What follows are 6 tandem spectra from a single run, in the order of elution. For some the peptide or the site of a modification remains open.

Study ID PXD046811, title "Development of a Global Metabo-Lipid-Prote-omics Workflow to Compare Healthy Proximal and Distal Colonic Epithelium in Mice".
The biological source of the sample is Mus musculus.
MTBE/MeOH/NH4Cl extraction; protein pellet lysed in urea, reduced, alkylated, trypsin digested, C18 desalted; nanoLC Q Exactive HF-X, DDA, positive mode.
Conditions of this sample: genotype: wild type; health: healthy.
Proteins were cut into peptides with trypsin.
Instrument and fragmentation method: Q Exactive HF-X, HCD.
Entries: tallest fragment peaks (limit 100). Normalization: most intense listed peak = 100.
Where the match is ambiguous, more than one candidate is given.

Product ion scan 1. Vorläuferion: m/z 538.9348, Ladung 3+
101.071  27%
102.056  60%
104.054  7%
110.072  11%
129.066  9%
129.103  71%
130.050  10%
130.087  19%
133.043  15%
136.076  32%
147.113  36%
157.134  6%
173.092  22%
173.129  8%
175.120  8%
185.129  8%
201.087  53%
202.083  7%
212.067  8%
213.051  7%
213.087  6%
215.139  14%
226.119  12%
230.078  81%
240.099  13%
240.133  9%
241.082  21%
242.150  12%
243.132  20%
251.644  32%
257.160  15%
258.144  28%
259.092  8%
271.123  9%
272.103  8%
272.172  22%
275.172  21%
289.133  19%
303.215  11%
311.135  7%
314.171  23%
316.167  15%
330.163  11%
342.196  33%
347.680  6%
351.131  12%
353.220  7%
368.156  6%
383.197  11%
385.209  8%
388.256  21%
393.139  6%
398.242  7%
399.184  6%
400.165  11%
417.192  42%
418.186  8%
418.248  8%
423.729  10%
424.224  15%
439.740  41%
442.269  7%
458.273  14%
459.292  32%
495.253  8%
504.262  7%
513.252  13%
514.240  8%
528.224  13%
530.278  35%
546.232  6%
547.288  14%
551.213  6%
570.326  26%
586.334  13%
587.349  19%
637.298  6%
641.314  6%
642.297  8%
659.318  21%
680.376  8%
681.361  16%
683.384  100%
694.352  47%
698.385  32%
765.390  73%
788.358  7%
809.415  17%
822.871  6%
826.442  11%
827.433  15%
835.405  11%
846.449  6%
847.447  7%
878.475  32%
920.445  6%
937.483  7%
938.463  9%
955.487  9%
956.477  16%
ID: C[+57.0215]KQLEEEQ[-17.0265]QALQK 70%; or C[+57.0215]KQLEEEQQ[-17.0265]ALQK 5%
Same sequence; the site is what is uncertain.
Assignments (best match):
147.113,y1
275.172,y2
388.256,y3
459.292,y4
587.349,y5
698.385,y6
827.433,y7
956.477,y8
289.133,b2
417.192,b3
530.278,b4
659.318,b5
330.163,b5++
788.358,b6
129.103,y1-H2O
130.087,y1-NH3
257.160,y2-H2O
258.144,y2-NH3
442.269,y4-NH3
570.326,y5-NH3
681.361,y6-NH3
809.415,y7-H2O
938.463,y8-H2O
271.123,b2-H2O
272.103,b2-NH3
399.184,b3-H2O
400.165,b3-NH3
513.252,b4-NH3
641.314,b5-H2O
642.297,b5-NH3
133.043,a1
311.135,int. Q[-17.0265]QA
101.071,immonium Q
102.056,immonium E

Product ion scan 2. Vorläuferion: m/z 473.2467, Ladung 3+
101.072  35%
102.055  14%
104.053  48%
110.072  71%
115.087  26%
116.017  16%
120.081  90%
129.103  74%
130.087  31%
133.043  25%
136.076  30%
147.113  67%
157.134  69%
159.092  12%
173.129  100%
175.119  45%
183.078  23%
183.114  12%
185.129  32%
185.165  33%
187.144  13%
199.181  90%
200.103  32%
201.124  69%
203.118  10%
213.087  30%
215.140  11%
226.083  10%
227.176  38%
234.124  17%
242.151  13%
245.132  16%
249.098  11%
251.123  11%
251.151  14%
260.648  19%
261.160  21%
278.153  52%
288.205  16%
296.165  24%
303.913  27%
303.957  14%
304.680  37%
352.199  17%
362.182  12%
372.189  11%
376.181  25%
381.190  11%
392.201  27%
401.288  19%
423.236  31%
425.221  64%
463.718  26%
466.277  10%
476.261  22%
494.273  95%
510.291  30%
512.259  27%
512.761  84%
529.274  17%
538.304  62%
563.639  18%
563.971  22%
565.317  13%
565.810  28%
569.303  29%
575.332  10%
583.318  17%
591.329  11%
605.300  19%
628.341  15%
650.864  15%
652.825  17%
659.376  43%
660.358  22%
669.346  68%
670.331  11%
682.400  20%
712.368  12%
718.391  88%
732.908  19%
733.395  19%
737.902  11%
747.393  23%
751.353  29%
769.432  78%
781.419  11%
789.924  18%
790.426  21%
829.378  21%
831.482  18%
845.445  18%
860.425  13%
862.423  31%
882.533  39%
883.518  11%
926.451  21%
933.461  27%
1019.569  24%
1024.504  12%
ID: LAGDKAN[+0.9840]SWWLR 90%
Monoisotopic mass: 1416.7150 Da | Bond coverage: 9 of 11 | Source protein: Bifunctional purine biosynthesis protein ATIC (Atic, Q9CWJ9) | Position in protein: 457-468
Assignments:
175.119,y1
288.205,y2
660.358,y4
747.393,y5
862.423,y6
933.461,y7
652.825,y11++
185.129,b2
242.151,b3
538.304,b6-H2O
463.718,b9-H2O++
157.134,a2
159.092,immonium W

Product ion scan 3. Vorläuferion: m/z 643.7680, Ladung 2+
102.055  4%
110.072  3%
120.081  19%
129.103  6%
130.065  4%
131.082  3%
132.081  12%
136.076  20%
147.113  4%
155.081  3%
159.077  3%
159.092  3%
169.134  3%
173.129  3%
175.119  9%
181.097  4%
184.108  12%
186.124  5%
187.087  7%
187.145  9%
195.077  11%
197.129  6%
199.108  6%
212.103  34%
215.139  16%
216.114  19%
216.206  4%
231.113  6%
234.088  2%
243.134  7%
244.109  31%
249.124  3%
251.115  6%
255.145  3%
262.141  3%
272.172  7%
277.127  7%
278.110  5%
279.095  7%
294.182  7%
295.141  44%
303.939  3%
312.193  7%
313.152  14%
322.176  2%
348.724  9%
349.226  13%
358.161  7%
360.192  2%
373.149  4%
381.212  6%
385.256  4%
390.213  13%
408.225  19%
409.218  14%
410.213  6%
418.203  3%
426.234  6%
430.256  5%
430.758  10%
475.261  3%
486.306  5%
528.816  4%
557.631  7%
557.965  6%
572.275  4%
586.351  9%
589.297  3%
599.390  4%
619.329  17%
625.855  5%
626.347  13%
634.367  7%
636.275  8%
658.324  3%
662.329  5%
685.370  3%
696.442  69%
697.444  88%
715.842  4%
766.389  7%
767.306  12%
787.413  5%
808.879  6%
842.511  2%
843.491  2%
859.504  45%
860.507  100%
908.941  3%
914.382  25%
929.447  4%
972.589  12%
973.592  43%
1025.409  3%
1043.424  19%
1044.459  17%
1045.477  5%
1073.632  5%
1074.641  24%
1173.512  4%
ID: GWEFMW[+31.9898]NER 40%
Assignments:
175.119,y1
418.203,y3
636.275,y4
767.306,y5
914.382,y6
1043.424,y7
244.109,b2
373.149,b3
1025.409,y7-H2O
216.114,a2
102.055,immonium E
120.081,immonium F
159.092,immonium W

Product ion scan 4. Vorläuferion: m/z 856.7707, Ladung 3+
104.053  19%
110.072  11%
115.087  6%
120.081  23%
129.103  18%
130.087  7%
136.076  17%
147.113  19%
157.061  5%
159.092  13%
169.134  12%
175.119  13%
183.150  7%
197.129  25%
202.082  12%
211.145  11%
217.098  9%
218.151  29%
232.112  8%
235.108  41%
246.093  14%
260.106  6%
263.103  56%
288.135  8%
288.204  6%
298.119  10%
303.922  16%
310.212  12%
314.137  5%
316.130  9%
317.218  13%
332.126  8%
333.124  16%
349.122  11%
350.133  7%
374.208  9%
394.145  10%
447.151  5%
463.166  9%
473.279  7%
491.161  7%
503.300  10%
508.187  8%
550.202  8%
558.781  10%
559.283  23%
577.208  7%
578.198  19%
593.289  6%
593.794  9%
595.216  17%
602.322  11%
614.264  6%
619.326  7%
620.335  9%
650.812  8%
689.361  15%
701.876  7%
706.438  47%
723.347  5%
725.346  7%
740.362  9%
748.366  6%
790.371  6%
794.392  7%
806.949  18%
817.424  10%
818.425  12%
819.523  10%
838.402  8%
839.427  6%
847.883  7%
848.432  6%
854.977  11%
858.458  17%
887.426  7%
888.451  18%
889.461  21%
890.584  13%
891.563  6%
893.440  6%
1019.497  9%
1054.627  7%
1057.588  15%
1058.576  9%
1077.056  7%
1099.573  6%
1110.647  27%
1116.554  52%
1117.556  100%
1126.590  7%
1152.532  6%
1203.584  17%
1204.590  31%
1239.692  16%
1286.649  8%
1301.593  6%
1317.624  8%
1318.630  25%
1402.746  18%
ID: EWVDQNSPVLLNDPVLC[+57.0215]DVAKR selected as M+1 80%
Assignments:
175.119,y1
748.366,y6
1057.588,y9
1286.649,y11
854.977,y15++
1077.056,y19++
1126.590,y20++
316.130,b2
298.119,b2-H2O
288.135,a2
159.092,immonium W

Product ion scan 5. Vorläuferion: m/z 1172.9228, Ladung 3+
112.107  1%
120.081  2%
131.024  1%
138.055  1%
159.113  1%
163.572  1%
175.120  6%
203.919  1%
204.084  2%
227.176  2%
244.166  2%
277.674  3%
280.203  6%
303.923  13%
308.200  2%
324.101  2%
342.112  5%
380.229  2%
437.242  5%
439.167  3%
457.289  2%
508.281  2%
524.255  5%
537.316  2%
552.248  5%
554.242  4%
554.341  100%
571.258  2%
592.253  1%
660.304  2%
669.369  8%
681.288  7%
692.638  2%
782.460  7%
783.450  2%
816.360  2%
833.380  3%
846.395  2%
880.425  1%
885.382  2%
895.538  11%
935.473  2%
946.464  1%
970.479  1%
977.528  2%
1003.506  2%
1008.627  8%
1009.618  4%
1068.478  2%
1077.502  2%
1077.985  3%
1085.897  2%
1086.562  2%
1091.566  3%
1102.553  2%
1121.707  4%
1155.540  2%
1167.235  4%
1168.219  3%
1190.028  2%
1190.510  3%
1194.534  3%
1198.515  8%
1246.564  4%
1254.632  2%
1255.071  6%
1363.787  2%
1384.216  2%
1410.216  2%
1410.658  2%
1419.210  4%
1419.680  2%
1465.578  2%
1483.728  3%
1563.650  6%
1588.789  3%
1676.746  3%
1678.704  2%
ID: C[+39.9949]TPPIEASQC[+57.0215]HEAVLTDNFNQLLLLDPPGKR 40%
Assignments:
175.120,y1
457.289,y4
554.341,y5
277.674,y5++
669.369,y6
782.460,y7
895.538,y8
1008.627,y9
1121.707,y10
1363.787,y12
977.528,y17++
1091.566,y29+++
342.112,b3
439.167,b4
552.248,b5
681.288,b6
1563.650,b14
1676.746,b15
1198.515,b21++
1255.071,b22++
537.316,y5-NH3
1410.216,y25-NH3++
324.101,b3-H2O
1068.478,b19-H2O++
1246.564,b22-NH3++
524.255,a5
1167.235,precursor-NH3+++
227.176,int. LL
308.200,int. PPI
380.229,int. PPGK
437.242,int. PPIE
508.281,int. PPIEA
120.081,immonium F

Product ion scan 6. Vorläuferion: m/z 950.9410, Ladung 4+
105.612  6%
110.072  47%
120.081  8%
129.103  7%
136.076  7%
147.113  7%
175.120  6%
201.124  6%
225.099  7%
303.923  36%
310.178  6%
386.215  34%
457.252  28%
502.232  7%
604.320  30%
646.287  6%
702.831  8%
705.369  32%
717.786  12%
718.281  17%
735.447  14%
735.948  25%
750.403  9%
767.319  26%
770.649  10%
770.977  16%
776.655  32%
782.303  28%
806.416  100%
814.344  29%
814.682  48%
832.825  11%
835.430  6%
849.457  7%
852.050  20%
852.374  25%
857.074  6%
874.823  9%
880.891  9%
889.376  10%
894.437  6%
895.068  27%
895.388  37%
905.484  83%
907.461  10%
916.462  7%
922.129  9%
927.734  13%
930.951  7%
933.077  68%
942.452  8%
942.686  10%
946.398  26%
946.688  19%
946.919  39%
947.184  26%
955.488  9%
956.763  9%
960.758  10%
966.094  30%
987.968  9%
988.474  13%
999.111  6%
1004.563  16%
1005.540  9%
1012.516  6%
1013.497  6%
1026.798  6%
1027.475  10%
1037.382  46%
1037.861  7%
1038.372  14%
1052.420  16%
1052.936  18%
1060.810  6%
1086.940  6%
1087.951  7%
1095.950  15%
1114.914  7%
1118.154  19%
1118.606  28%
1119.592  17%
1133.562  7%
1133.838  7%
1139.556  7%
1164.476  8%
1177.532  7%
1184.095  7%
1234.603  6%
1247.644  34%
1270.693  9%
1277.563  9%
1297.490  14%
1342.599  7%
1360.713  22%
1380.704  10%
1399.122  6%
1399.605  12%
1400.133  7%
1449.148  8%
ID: C[+39.9949]FIC[+57.0215]DSRDPYHETLNPDSHLIENVVTTFAPNR 65%
Assignments:
175.120,y1
386.215,y3
457.252,y4
604.320,y5
705.369,y6
806.416,y7
905.484,y8
1004.563,y9
1118.606,y10
1247.644,y11
1360.713,y12
849.457,y15++
955.488,y17++
1012.516,y18++
1119.592,y20++
1184.095,y21++
835.430,y22+++
922.129,y24+++
1037.382,b8
1297.490,b10
717.786,b11++
782.303,b12++
832.825,b13++
889.376,b14++
946.398,b15++
1052.420,b17++
1095.950,b18++
1164.476,b19++
776.655,b19+++
814.344,b20+++
1277.563,b21++
852.050,b21+++
895.068,b22+++
1399.122,b23++
933.077,b23+++
966.094,b24+++
999.111,b25+++
1086.940,b18-H2O++
946.688,precursor-NH3++++
201.124,int. VT
225.099,int. SH
110.072,immonium H
120.081,immonium F
136.076,immonium Y
718.281,b11++ 13C
814.682,b20+++ 13C